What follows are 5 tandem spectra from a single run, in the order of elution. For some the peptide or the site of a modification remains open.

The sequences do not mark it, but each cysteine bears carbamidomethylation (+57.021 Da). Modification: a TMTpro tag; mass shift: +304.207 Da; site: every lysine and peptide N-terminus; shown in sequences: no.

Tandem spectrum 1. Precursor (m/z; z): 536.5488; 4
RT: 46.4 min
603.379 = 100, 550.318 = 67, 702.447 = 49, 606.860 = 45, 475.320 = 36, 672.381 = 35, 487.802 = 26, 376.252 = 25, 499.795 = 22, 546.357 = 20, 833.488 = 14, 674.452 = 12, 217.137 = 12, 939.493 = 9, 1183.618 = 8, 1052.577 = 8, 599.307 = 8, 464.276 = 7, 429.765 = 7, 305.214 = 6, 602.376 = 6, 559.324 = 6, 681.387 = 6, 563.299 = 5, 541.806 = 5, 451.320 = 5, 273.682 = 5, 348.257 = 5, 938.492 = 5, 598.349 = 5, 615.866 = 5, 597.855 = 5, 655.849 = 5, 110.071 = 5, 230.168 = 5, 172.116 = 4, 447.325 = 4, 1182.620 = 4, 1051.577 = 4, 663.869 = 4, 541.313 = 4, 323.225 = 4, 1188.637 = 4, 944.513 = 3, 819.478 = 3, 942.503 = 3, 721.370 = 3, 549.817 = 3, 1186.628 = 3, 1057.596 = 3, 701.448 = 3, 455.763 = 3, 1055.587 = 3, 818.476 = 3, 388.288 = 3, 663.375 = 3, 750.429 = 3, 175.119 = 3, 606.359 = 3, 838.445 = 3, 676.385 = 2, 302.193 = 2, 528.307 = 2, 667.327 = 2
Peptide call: AVAGVMITAS[Phospho]HNRK
Estimated confidence: confident
Not ruled out: none found
Chemical formula: C77[13C]14H158N23[15N]4O27PS
From protein: Glucose 1,6-bisphosphate synthase (PGM2L1, Q6PCE3)
Protein's organism: Homo sapiens
Peak identities:
603.379 = 100 [b4+], 550.318 = 67 [y7-H3PO4++], 702.447 = 49 [b5+], 606.860 = 45 [y8-H3PO4++], 475.320 = 36 [b2+], 672.381 = 35 [y9-H3PO4++], 487.802 = 26 [unassigned], 376.252 = 25 [b1+], 499.795 = 22 [y6-H3PO4++], 546.357 = 20 [b3+], 833.488 = 14 [b6+], 674.452 = 12 [a5+], 217.137 = 12 [unassigned], 939.493 = 9 [unassigned], 1183.618 = 8 [unassigned], 1052.577 = 8 [unassigned], 599.307 = 8 [y7++], 464.276 = 7 [y5-H3PO4++], 429.765 = 7 [y4++], 305.214 = 6 [whole tag], 602.376 = 6 [unassigned], 559.324 = 6 [unassigned], 681.387 = 6 [unassigned], 563.299 = 5 [unassigned], 541.806 = 5 [unassigned], 451.320 = 5 [y1+], 273.682 = 5 [unassigned], 348.257 = 5 [a1+], 938.492 = 5 [unassigned], 598.349 = 5 [unassigned], 615.866 = 5 [unassigned], 597.855 = 5 [unassigned], 655.849 = 5 [y8++], 110.071 = 5 [immonium H], 230.168 = 5 [unassigned], 172.116 = 4 [unassigned], 447.325 = 4 [a2+], 1182.620 = 4 [unassigned], 1051.577 = 4 [unassigned], 663.869 = 4 [unassigned], 541.313 = 4 [unassigned], 323.225 = 4 [unassigned], 1188.637 = 4 [unassigned], 944.513 = 3 [unassigned], 819.478 = 3 [unassigned], 942.503 = 3 [unassigned], 721.370 = 3 [y9++], 549.817 = 3 [unassigned], 1186.628 = 3 [unassigned], 1057.596 = 3 [unassigned], 701.448 = 3 [unassigned], 455.763 = 3 [unassigned], 1055.587 = 3 [unassigned], 818.476 = 3 [unassigned], 388.288 = 3 [unassigned], 663.375 = 3 [unassigned], 750.429 = 3 [y11-H3PO4++], 175.119 = 3 [unassigned], 606.359 = 3 [unassigned], 838.445 = 3 [unassigned], 676.385 = 2 [unassigned], 302.193 = 2 [unassigned], 528.307 = 2 [unassigned], 667.327 = 2 [unassigned]

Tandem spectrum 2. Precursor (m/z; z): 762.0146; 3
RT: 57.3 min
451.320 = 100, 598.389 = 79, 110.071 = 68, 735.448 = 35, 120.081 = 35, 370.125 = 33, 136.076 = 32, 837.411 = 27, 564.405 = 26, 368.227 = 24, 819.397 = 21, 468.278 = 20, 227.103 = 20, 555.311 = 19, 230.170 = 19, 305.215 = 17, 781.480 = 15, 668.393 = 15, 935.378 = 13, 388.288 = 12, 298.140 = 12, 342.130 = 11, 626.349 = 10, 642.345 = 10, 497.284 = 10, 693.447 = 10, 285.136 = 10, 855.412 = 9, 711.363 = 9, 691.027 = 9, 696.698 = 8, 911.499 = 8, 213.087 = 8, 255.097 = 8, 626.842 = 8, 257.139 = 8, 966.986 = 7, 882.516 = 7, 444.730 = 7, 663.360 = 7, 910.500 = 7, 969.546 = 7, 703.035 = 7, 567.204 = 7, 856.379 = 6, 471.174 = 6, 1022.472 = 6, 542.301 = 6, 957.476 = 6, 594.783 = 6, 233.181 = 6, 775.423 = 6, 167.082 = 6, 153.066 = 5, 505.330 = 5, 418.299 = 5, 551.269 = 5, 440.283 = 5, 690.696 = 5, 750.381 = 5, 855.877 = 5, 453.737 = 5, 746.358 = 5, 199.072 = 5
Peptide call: YSSS[Phospho]GS[Phospho]PANSFHFK
Estimated confidence: fairly confident
Not ruled out: YSS[Phospho]SGS[Phospho]PANSFHFK [doubtful]
Chemical formula: C84[13C]14H146N20[15N]4O34P2
From protein: Eukaryotic elongation factor 2 kinase (EEF2K, O00418)
Protein's organism: Homo sapiens
Peak identities under the best match:
451.320 = 100 [y1+], 598.389 = 79 [y2+], 110.071 = 68 [immonium H], 735.448 = 35 [y3+], 120.081 = 35 [immonium F], 370.125 = 33 [unassigned], 136.076 = 32 [immonium Y], 837.411 = 27 [unassigned], 564.405 = 26 [unassigned], 368.227 = 24 [y3++], 819.397 = 21 [unassigned], 468.278 = 20 [b1+], 227.103 = 20 [unassigned], 555.311 = 19 [b2+], 230.170 = 19 [unassigned], 305.215 = 17 [whole tag], 781.480 = 15 [unassigned], 668.393 = 15 [unassigned], 935.378 = 13 [b6-H3PO4+], 388.288 = 12 [unassigned], 298.140 = 12 [unassigned], 342.130 = 11 [unassigned], 626.349 = 10 [y8++], 642.345 = 10 [b3+], 497.284 = 10 [unassigned], 693.447 = 10 [unassigned], 285.136 = 10 [internal-FH], 855.412 = 9 [unassigned], 711.363 = 9 [b4-H3PO4+], 691.027 = 9 [unassigned], 696.698 = 8 [unassigned], 911.499 = 8 [unassigned], 213.087 = 8 [unassigned], 255.097 = 8 [unassigned], 626.842 = 8 [unassigned], 257.139 = 8 [internal-FH-CO], 966.986 = 7 [unassigned], 882.516 = 7 [y4+], 444.730 = 7 [unassigned], 663.360 = 7 [unassigned], 910.500 = 7 [unassigned], 969.546 = 7 [y5+], 703.035 = 7 [unassigned], 567.204 = 7 [unassigned], 856.379 = 6 [unassigned], 471.174 = 6 [unassigned], 1022.472 = 6 [unassigned], 542.301 = 6 [y6++], 957.476 = 6 [unassigned], 594.783 = 6 [unassigned], 233.181 = 6 [unassigned], 775.423 = 6 [unassigned], 167.082 = 6 [unassigned], 153.066 = 5 [unassigned], 505.330 = 5 [unassigned], 418.299 = 5 [unassigned], 551.269 = 5 [unassigned], 440.283 = 5 [a1+], 690.696 = 5 [unassigned], 750.381 = 5 [unassigned], 855.877 = 5 [unassigned], 453.737 = 5 [unassigned], 746.358 = 5 [unassigned], 199.072 = 5 [unassigned]

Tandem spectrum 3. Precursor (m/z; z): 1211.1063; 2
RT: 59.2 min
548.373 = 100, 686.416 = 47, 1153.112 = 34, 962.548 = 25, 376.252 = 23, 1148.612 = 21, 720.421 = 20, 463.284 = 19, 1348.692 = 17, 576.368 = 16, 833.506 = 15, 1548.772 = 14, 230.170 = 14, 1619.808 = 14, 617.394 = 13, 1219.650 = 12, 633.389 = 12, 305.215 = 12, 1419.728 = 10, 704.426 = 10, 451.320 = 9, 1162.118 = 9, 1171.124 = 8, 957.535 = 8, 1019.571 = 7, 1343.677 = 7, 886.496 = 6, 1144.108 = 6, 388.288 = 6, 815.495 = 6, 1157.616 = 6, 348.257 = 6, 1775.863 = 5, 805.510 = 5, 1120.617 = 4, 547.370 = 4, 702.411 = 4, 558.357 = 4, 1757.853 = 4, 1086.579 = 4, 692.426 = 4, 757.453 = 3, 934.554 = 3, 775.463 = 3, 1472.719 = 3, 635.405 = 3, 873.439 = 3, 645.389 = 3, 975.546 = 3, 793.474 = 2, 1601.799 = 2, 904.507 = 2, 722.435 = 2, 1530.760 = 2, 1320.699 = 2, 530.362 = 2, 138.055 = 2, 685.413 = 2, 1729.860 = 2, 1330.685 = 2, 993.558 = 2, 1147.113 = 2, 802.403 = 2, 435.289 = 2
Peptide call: ASLGSLEGEAEAEASS[Phospho]PK
Estimated confidence: fairly confident
Not ruled out: ASLGSLEGEAEAEAS[Phospho]SPK [doubtful]
Chemical formula: C87[13C]14H168N21[15N]4O40P
From protein: Neuroblast differentiation-associated protein AHNAK (AHNAK, Q09666)
Protein's organism: Homo sapiens
Peak identities under the best match:
548.373 = 100 [y2+], 686.416 = 47 [unassigned], 1153.112 = 34 [unassigned], 962.548 = 25 [b7+], 376.252 = 23 [b1+], 1148.612 = 21 [b9+], 720.421 = 20 [b5+], 463.284 = 19 [b2+], 1348.692 = 17 [b11+], 576.368 = 16 [b3+], 833.506 = 15 [b6+], 1548.772 = 14 [b13+], 230.170 = 14 [unassigned], 1619.808 = 14 [b14+], 617.394 = 13 [y3-H3PO4+], 1219.650 = 12 [b10+], 633.389 = 12 [b4+], 305.215 = 12 [whole tag], 1419.728 = 10 [b12+], 704.426 = 10 [y4-H3PO4+], 451.320 = 9 [y1+], 1162.118 = 9 [prec-H3PO4++], 1171.124 = 8 [unassigned], 957.535 = 8 [unassigned], 1019.571 = 7 [b8+], 1343.677 = 7 [unassigned], 886.496 = 6 [unassigned], 1144.108 = 6 [unassigned], 388.288 = 6 [unassigned], 815.495 = 6 [b6-H2O+], 1157.616 = 6 [unassigned], 348.257 = 6 [a1+], 1775.863 = 5 [b16-H3PO4+], 805.510 = 5 [a6+], 1120.617 = 4 [a9+], 547.370 = 4 [unassigned], 702.411 = 4 [b5-H2O+], 558.357 = 4 [b3-H2O+], 1757.853 = 4 [unassigned], 1086.579 = 4 [unassigned], 692.426 = 4 [a5+], 757.453 = 3 [unassigned], 934.554 = 3 [a7+], 775.463 = 3 [y5-H3PO4+], 1472.719 = 3 [unassigned], 635.405 = 3 [unassigned], 873.439 = 3 [y5+], 645.389 = 3 [unassigned], 975.546 = 3 [y7-H3PO4+], 793.474 = 2 [unassigned], 1601.799 = 2 [b14-H2O+], 904.507 = 2 [y6-H3PO4+], 722.435 = 2 [unassigned], 1530.760 = 2 [b13-H2O+], 1320.699 = 2 [a11+], 530.362 = 2 [y2-H2O+], 138.055 = 2 [unassigned], 685.413 = 2 [unassigned], 1729.860 = 2 [unassigned], 1330.685 = 2 [b11-H2O+], 993.558 = 2 [unassigned], 1147.113 = 2 [unassigned], 802.403 = 2 [y4+], 435.289 = 2 [a2+]

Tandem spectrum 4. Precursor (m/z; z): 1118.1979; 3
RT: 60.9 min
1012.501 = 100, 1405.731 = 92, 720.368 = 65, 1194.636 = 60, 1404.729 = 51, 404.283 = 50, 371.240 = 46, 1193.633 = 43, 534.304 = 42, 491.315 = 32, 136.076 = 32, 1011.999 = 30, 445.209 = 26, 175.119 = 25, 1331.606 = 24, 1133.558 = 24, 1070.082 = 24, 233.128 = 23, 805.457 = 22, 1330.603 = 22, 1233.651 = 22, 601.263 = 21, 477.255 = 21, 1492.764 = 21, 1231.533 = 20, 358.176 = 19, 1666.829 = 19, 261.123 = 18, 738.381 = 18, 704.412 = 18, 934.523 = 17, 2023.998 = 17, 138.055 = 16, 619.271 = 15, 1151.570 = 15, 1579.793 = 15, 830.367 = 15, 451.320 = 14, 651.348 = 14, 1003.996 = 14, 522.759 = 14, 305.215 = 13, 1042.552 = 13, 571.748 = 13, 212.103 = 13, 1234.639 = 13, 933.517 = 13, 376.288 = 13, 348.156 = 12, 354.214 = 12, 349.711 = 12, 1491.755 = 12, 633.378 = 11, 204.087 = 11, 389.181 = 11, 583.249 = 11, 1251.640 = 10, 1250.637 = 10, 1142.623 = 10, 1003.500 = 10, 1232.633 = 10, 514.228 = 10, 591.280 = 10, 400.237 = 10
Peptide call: VSCSPTS[Phospho]GAVPPYSSSPNPYQTAVYPVR
Estimated confidence: tentative
Not ruled out: VSCSPT[Phospho]SGAVPPYSSSPNPYQTAVYPVR [doubtful]; VSCS[Phospho]PTSGAVPPYSSSPNPYQTAVYPVR [doubtful]
From protein: Myelin-associated neurite-outgrowth inhibitor (FAM168B, A1KXE4)
Protein's organism: Homo sapiens
Peak identities under the best match:
1012.501 = 100 [unassigned], 1405.731 = 92 [unassigned], 720.368 = 65 [b4-H2O+], 1194.636 = 60 [y10+ M+1], 1404.729 = 51 [y12+], 404.283 = 50 [b1+], 371.240 = 46 [y3+], 1193.633 = 43 [y10+], 534.304 = 42 [y4+], 491.315 = 32 [b2+], 136.076 = 32 [immonium Y], 1011.999 = 30 [y18++], 445.209 = 26 [internal-PPYS], 175.119 = 25 [y1+], 1331.606 = 24 [b10+ M+1], 1133.558 = 24 [b9-H3PO4+], 1070.082 = 24 [unassigned], 233.128 = 23 [internal-PY-CO], 805.457 = 22 [y7+], 1330.603 = 22 [b10+], 1233.651 = 22 [unassigned], 601.263 = 21 [unassigned], 477.255 = 21 [unassigned], 1492.764 = 21 [y13+ M+1], 1231.533 = 20 [b9+], 358.176 = 19 [internal-PPY], 1666.829 = 19 [unassigned], 261.123 = 18 [internal-PY], 738.381 = 18 [b4+], 704.412 = 18 [y6+], 934.523 = 17 [unassigned], 2023.998 = 17 [unassigned], 138.055 = 16 [unassigned], 619.271 = 15 [internal-PPYSSS], 1151.570 = 15 [unassigned], 1579.793 = 15 [unassigned], 830.367 = 15 [unassigned], 451.320 = 14 [unassigned], 651.348 = 14 [b3+], 1003.996 = 14 [unassigned], 522.759 = 14 [unassigned], 305.215 = 13 [whole tag], 1042.552 = 13 [unassigned], 571.748 = 13 [unassigned], 212.103 = 13 [internal-PN], 1234.639 = 13 [unassigned], 933.517 = 13 [y8+], 376.288 = 13 [a1+], 348.156 = 12 [internal-PYS], 354.214 = 12 [y3-NH3+], 349.711 = 12 [unassigned], 1491.755 = 12 [y13+], 633.378 = 11 [y5+], 204.087 = 11 [unassigned], 389.181 = 11 [internal-PYQ], 583.249 = 11 [unassigned], 1251.640 = 10 [unassigned], 1250.637 = 10 [unassigned], 1142.623 = 10 [unassigned], 1003.500 = 10 [unassigned], 1232.633 = 10 [b10-H3PO4+], 514.228 = 10 [unassigned], 591.280 = 10 [unassigned], 400.237 = 10 [unassigned]

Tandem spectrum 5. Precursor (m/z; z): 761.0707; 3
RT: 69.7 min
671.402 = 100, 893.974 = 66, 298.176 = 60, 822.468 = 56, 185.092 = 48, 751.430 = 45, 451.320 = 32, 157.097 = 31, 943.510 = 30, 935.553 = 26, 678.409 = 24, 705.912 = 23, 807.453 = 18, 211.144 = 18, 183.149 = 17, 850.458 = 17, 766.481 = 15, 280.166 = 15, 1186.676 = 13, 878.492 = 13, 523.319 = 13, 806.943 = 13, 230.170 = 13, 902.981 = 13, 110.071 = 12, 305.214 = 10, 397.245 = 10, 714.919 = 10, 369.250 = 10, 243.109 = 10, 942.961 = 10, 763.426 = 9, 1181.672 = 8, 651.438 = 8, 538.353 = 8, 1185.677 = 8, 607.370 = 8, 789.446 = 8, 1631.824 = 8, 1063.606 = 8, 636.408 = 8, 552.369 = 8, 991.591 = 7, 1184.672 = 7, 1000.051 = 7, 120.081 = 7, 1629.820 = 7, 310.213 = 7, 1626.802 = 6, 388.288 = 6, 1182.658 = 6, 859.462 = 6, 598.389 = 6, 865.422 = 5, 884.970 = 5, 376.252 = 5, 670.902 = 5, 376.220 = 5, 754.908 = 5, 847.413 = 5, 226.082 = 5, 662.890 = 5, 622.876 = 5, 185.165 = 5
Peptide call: AFLDALQNQAEAS[Phospho]SK
Estimated confidence: fairly confident
Not ruled out: none found
Chemical formula: C84[13C]14H160N21[15N]4O34P
From protein: Heat shock protein 75 kDa, mitochondrial (TRAP1, Q12931)
Protein's organism: Homo sapiens
Peak identities:
671.402 = 100 [unassigned], 893.974 = 66 [unassigned], 298.176 = 60 [unassigned], 822.468 = 56 [b5+], 185.092 = 48 [unassigned], 751.430 = 45 [b4+], 451.320 = 32 [y1+], 157.097 = 31 [unassigned], 943.510 = 30 [unassigned], 935.553 = 26 [b6+], 678.409 = 24 [y4-H3PO4+], 705.912 = 23 [unassigned], 807.453 = 18 [y5-H3PO4+], 211.144 = 18 [unassigned], 183.149 = 17 [unassigned], 850.458 = 17 [unassigned], 766.481 = 15 [unassigned], 280.166 = 15 [unassigned], 1186.676 = 13 [unassigned], 878.492 = 13 [y6-H3PO4+], 523.319 = 13 [b2+], 806.943 = 13 [unassigned], 230.170 = 13 [unassigned], 902.981 = 13 [unassigned], 110.071 = 12 [unassigned], 305.214 = 10 [whole tag], 397.245 = 10 [unassigned], 714.919 = 10 [unassigned], 369.250 = 10 [unassigned], 243.109 = 10 [unassigned], 942.961 = 10 [unassigned], 763.426 = 9 [unassigned], 1181.672 = 8 [unassigned], 651.438 = 8 [unassigned], 538.353 = 8 [y2+], 1185.677 = 8 [unassigned], 607.370 = 8 [y3-H3PO4+], 789.446 = 8 [unassigned], 1631.824 = 8 [unassigned], 1063.606 = 8 [b7+], 636.408 = 8 [b3+], 552.369 = 8 [unassigned], 991.591 = 7 [unassigned], 1184.672 = 7 [unassigned], 1000.051 = 7 [unassigned], 120.081 = 7 [immonium F], 1629.820 = 7 [unassigned], 310.213 = 7 [unassigned], 1626.802 = 6 [unassigned], 388.288 = 6 [unassigned], 1182.658 = 6 [unassigned], 859.462 = 6 [unassigned], 598.389 = 6 [unassigned], 865.422 = 5 [unassigned], 884.970 = 5 [unassigned], 376.252 = 5 [b1+], 670.902 = 5 [unassigned], 376.220 = 5 [unassigned], 754.908 = 5 [unassigned], 847.413 = 5 [unassigned], 226.082 = 5 [unassigned], 662.890 = 5 [unassigned], 622.876 = 5 [unassigned], 185.165 = 5 [unassigned]

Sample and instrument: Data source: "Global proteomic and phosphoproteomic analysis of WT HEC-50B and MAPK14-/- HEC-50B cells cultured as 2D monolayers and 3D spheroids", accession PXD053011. The sample originates from Homo sapiens. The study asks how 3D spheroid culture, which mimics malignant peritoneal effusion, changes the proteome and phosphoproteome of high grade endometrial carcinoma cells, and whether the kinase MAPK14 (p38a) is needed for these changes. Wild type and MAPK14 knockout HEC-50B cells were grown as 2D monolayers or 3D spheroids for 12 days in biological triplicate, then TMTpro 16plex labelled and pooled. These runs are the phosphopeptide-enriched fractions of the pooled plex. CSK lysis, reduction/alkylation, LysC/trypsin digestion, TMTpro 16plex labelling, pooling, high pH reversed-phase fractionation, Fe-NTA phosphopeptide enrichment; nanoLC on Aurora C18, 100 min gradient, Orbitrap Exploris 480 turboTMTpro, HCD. Sample details: strain: HEC-50B; material: cells; time: 12 days culture; extract: phosphopeptides (Fe-NTA enrichment); mixed conditions: wild type and MAPK14 knockout, 2D monolayer and 3D spheroid; fraction: 3. The digestion used trypsin. Mass spectrometer: Orbitrap Exploris 480. Fragmentation method: HCD.